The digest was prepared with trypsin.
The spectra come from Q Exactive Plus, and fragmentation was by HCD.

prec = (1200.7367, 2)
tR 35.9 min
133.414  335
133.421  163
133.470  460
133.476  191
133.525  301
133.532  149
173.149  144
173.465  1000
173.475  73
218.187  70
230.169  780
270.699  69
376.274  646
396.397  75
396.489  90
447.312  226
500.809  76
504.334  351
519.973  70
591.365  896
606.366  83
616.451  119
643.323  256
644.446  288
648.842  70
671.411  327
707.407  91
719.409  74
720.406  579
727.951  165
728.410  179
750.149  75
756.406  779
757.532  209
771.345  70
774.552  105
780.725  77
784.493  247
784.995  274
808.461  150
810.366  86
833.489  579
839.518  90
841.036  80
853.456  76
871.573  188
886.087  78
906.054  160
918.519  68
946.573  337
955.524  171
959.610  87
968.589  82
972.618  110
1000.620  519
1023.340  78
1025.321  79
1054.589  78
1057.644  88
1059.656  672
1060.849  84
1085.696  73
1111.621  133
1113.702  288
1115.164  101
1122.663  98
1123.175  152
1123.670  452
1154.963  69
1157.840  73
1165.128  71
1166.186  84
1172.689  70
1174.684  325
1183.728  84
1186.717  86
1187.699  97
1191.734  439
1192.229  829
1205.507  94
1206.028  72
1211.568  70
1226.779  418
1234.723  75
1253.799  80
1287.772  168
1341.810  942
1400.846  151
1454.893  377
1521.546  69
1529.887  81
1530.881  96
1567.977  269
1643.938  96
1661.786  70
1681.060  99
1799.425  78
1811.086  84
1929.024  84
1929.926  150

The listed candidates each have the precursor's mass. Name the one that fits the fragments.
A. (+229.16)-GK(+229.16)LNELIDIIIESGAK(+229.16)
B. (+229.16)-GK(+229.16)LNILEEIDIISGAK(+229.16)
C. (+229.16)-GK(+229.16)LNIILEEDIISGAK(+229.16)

(+229.16)-GK(+229.16)LNELIDIIIESGAK(+229.16), candidate A. How many b and y ions does each candidate match? 28 for A, 12 for B and 10 for C.

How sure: 0.99
Peak annotations: {"b8": 1341.810, "y4": 591.365, "precursor-17(2+)": 1192.229, "whole tag": 230.169, "y8": 1059.656, "y1": 376.274, "y5": 720.406, "y6": 833.489, "b5": 1000.620, "precursor-18(2+)": 1191.734, "b7": 1226.779, "b9": 1454.893, "y3": 504.334, "y7": 946.573, "b8(2+)": 671.411, "y9": 1174.684, "b2": 644.446, "b6": 1113.702, "b10(2+) M+1": 784.995, "b10": 1567.977, "b10(2+)": 784.493, "y2": 447.312, "b3": 757.532, "b4": 871.573, "y10": 1287.772, "b9(2+)": 727.951, "y11": 1400.846, "a2": 616.451, "a5": 972.618, "b11": 1681.060, "y12 M+1": 1530.881, "y13": 1643.938, "y15(2+)": 1057.644, "y12": 1529.887, "b11(2+)": 841.036}